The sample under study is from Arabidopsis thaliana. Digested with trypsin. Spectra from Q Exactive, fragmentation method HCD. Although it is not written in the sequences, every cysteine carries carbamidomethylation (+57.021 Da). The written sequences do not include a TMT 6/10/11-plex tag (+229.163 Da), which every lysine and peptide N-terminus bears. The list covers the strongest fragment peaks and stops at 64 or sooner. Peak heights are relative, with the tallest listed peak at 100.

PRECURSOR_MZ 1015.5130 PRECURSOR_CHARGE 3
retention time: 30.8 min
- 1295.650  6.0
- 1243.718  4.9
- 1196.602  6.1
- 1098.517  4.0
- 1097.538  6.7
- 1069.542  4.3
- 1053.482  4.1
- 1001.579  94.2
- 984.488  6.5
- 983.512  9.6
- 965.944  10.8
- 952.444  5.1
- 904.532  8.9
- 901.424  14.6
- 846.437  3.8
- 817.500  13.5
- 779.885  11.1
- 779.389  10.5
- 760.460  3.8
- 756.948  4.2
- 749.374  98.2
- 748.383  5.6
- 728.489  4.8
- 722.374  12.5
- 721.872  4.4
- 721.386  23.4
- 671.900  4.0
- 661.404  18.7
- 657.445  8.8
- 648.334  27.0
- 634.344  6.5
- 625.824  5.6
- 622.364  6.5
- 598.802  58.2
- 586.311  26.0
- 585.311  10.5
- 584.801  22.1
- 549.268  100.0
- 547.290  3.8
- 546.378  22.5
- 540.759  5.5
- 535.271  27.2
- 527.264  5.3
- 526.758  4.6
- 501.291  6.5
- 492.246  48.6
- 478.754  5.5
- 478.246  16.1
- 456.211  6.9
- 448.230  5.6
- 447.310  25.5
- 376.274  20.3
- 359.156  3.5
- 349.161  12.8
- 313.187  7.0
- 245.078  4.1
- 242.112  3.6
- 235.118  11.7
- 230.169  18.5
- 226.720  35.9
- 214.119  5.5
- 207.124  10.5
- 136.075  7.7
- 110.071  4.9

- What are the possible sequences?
  NNAGYPHNVVFDEDEIPSGVDVAK (confidence 99%)

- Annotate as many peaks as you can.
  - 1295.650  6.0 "b10"
- 1243.718  4.9 "y10"
- 1196.602  6.1 "b9"
- 1098.517  4.0 "?"
- 1097.538  6.7 "b8"
- 1069.542  4.3 "a8"
- 1053.482  4.1 "?"
- 1001.579  94.2 "y8"
- 984.488  6.5 "?"
- 983.512  9.6 "b7"
- 965.944  10.8 "b15²⁺"
- 952.444  5.1 "?"
- 904.532  8.9 "y7"
- 901.424  14.6 "b14²⁺"
- 846.437  3.8 "b6"
- 817.500  13.5 "y6"
- 779.885  11.1 "b12²⁺ isotope"
- 779.389  10.5 "b12²⁺"
- 760.460  3.8 "y5"
- 756.948  4.2 "?"
- 749.374  98.2 "b5"
- 748.383  5.6 "?"
- 728.489  4.8 "?"
- 722.374  12.5 "?"
- 721.872  4.4 "b11²⁺"
- 721.386  23.4 "a5"
- 671.900  4.0 "?"
- 661.404  18.7 "y4"
- 657.445  8.8 "?"
- 648.334  27.0 "b10²⁺"
- 634.344  6.5 "?"
- 625.824  5.6 "?"
- 622.364  6.5 "y10²⁺"
- 598.802  58.2 "b9²⁺"
- 586.311  26.0 "b4"
- 585.311  10.5 "?"
- 584.801  22.1 "?"
- 549.268  100.0 "b8²⁺"
- 547.290  3.8 "PHNVV internal"
- 546.378  22.5 "y3"
- 540.759  5.5 "b8-NH3²⁺"
- 535.271  27.2 "?"
- 527.264  5.3 "?"
- 526.758  4.6 "?"
- 501.291  6.5 "y8²⁺"
- 492.246  48.6 "b7²⁺"
- 478.754  5.5 "?"
- 478.246  16.1 "?"
- 456.211  6.9 "PSGVD internal"
- 448.230  5.6 "PHNV internal"
- 447.310  25.5 "y2"
- 376.274  20.3 "y1"
- 359.156  3.5 "SGVD internal"
- 349.161  12.8 "PHN internal"
- 313.187  7.0 "NVV internal"
- 245.078  4.1 "DE internal"
- 242.112  3.6 "PSG internal"
- 235.118  11.7 "PH internal"
- 230.169  18.5 "tag ion"
- 226.720  35.9 "?"
- 214.119  5.5 "NV internal"
- 207.124  10.5 "PH-CO internal"
- 136.075  7.7 "imm Y"
- 110.071  4.9 "imm H"

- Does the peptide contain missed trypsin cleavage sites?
  None.